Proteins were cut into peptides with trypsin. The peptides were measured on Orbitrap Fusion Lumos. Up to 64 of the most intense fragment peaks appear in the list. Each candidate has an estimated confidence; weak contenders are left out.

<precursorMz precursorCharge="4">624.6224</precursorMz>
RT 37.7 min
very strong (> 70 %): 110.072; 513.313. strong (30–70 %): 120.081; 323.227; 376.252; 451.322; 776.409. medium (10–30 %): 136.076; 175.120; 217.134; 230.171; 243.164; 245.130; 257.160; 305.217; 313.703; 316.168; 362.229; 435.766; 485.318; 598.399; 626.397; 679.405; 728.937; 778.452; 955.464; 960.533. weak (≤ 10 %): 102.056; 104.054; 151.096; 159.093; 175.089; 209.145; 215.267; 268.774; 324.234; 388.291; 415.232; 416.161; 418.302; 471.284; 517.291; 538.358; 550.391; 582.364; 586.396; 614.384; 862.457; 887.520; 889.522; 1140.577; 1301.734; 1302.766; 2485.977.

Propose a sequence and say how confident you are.
[+304.2071]-AHLEDK[+304.2071]YRYLFK[+304.2071] (near certain, 99%)

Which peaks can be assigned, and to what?
451.322 (y1), 376.252 (b1), 513.313 (b2), 257.160 (b2++), 626.397 (b3), 313.703 (b3++), 1302.766 (b6), 485.318 (a2), 102.056 (immonium E), 110.072 (immonium H), 120.081 (immonium F), 136.076 (immonium Y), 305.217 (tag ion)

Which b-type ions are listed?
b1, b2, b3 and b6.

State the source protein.
Dystrophin (Dmd, P11531), residues 3202 to 3213.

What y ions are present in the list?
y1.

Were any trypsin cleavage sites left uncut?
Yes; the enzyme missed 2, after K6 and R8.